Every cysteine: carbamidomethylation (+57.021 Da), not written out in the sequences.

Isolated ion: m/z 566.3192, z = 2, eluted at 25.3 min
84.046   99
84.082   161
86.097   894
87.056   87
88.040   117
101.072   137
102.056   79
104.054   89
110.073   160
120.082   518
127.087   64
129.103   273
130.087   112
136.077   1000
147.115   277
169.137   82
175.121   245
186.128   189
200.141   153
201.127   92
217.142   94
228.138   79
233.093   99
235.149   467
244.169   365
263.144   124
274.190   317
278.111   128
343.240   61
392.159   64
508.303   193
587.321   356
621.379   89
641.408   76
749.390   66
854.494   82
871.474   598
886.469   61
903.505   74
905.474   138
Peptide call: YNNVQGLVPK
Estimated confidence: almost certain, 99%
Close rivals: none
Mods: none | Mass error: +13.6 ppm | Bond coverage: 6 of 9 | Protein match: Protein RRP5 homolog (PDCD11, Q14690) | Protein positions: 562-571 | Taxon: Homo sapiens | Neutral mass: 1130.624 Da | Cleavage: one end was not made by the enzyme | Residues the ladder does not order: Y1-N2, Q5-L7
Assigned peaks:
84.05: Imm-Q-NH3
84.08: Imm-K-NH3
86.10: Imm-L/I
87.06: Imm-N
101.07: Imm-Q
129.10: y1-H2O
130.09: y1-NH3
136.08: Imm-Y
147.12: y1
244.17: y2
278.11: b2
343.24: y3
392.16: b3
641.41: y6
854.49: y8

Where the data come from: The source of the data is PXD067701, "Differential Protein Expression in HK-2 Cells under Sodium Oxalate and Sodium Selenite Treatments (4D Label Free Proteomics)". Organism of origin: Homo sapiens. Conditions of this sample: strain: HK-2; material: cells. Proteins were digested with trypsin. The spectra come from Q Exactive, and fragmentation was by HCD.